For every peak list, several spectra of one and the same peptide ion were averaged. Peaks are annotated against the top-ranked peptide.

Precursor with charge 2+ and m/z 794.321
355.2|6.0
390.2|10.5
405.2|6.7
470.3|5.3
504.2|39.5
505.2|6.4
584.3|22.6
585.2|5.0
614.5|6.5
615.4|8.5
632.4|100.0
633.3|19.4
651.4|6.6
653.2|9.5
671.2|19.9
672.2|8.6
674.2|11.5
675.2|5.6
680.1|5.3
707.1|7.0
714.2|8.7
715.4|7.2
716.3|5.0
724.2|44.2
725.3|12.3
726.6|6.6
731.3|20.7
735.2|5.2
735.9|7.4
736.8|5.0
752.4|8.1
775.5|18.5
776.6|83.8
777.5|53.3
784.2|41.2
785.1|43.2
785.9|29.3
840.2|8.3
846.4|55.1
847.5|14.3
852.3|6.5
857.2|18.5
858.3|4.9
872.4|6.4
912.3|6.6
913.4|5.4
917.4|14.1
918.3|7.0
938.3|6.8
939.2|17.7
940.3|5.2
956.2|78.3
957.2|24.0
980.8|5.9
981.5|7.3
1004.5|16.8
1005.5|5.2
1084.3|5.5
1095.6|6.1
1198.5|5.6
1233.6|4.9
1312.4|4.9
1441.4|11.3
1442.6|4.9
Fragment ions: 355.2 -> b3, 390.2 -> y3, 470.3 -> b4, 504.2 -> y4, 505.2 -> y4+i, 584.3 -> b5, 585.2 -> b5+i, 615.4 -> y5-NH3, 632.4 -> y5, 633.3 -> y5+i, 653.2 -> b6-H2O, 671.2 -> b6, 672.2 -> b6+i, 674.2 -> y12(2+), 724.2 -> b7-H2O, 731.3 -> y6, 785.1 -> p-H2O(2+), 840.2 -> b8-NH3, 846.4 -> y7, 847.5 -> y7+i, 857.2 -> b8, 858.3 -> b8+i, 917.4 -> y8, 918.3 -> y8+i, 938.3 -> b9-H2O, 939.2 -> b9-NH3, 940.3 -> b9-NH3+i, 956.2 -> b9, 957.2 -> b9+i, 1004.5 -> y9, 1005.5 -> y9+i, 1084.3 -> b10, 1198.5 -> b11, 1233.6 -> y11, 1312.4 -> b12, 1441.4 -> b13, 1442.6 -> b13+i
Sequence: C[Pyro-carbamidomethyl]PNDNSADVQNNEK - 0.99
Mods: cyclised carbamidomethylation on C1
Monoisotopic mass: 1586.6267 Da
Residues the ladder does not order: C1-P2

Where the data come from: Sample: Plasmodium falciparum. Tandem mass spectra were obtained by CID. Fragments were measured at unit resolution, so match them within 0.5 m/z.